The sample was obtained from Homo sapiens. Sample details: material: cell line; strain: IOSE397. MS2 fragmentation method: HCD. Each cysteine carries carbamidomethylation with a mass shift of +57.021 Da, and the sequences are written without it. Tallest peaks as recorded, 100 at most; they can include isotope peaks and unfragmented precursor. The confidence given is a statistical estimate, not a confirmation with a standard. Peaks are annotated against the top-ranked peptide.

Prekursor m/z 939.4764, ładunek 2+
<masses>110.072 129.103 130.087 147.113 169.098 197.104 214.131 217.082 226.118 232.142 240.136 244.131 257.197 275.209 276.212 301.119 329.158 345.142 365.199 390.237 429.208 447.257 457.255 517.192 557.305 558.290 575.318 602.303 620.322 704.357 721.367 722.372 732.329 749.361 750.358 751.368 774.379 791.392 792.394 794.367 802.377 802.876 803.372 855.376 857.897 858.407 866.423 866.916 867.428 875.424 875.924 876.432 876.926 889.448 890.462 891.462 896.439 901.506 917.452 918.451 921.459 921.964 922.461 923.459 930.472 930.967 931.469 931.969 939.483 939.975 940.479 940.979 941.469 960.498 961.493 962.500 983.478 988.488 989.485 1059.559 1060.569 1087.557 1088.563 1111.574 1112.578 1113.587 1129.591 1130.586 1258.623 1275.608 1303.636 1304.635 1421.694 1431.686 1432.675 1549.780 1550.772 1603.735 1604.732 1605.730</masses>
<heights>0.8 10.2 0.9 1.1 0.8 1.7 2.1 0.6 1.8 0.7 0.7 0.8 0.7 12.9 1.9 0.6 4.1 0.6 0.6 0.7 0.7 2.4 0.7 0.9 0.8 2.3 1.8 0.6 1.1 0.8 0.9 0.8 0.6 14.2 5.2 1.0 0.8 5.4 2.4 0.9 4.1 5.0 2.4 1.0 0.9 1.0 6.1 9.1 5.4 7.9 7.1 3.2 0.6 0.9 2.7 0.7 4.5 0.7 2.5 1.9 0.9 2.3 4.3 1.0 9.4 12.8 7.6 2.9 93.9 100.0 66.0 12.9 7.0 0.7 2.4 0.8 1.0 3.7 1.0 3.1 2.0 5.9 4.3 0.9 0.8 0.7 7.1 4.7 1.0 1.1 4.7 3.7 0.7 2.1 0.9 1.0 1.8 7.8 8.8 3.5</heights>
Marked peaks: y1 = 147.113 | y2 = 275.209 | y3 = 390.237 | y4 = 447.257 | y5 = 575.318 | y6 = 704.357 | y7 = 791.392 | y8 = 890.462 | y9 = 961.493 | y11 = 1129.591 | y12 = 1258.623 | y13 = 1421.694 | y14 = 1549.780 | b2 = 214.131 | b3 = 329.158 | b4 = 457.255 | b5 = 620.322 | b6 = 749.361 | b8 = 917.452 | b9 = 988.488 | b10 = 1087.557 | b12 = 1303.636 | b13 = 1431.686 | b15 = 1603.735 | b15++ = 802.377 | b16++ = 866.423 | y1-H2O = 129.103 | y1-NH3 = 130.087 | y2-H2O = 257.197 | y5-H2O = 557.305 | y5-NH3 = 558.290 | y11-H2O = 1111.574 | b2-NH3 = 197.104 | b5-H2O = 602.303 | b6-NH3 = 732.329 | a6 = 721.367 | a9 = 960.498 | a10 = 1059.559 | parent-H2O++ = 930.472 | parent-NH3++ = 930.967 | int PA = 169.098 | int SE = 217.082 | int PAA = 240.136 | int DK = 244.131 | int SEQ = 345.142 | int QGDK = 429.208 | y2 iso1 = 276.212 | a6 iso1 = 722.372 | b6 iso1 = 750.358 | b6 iso2 = 751.368 | y7 iso1 = 792.394 | b15++ iso1 = 802.876 | b15++ iso2 = 803.372 | y8 iso1 = 891.462 | b8 iso1 = 918.451 | parent-NH3++ iso1 = 931.469 | parent-NH3++ iso2 = 931.969 | y9 iso1 = 962.500 | b9 iso1 = 989.485 | a10 iso1 = 1060.569 | b10 iso1 = 1088.563 | y11-H2O iso1 = 1112.578 | y11-H2O iso2 = 1113.587 | y11 iso1 = 1130.586 | b12 iso1 = 1304.635 | y14 iso1 = 1550.772 | b15 iso1 = 1604.732 | b15 iso2 = 1605.730
Putative peptide: GRDKYEPAAVSEQGDKK (0.99)
Formula: C79H128N24O29
Calculated monoisotopic mass: 1876.9279 Da
Precursor mass error: +5.5 ppm
Source protein: Sodium/potassium-transporting ATPase subunit alpha-1 (ATP1A1, P05023)
Location: 6-22
Order taken from the database: G1-R2, P7-A8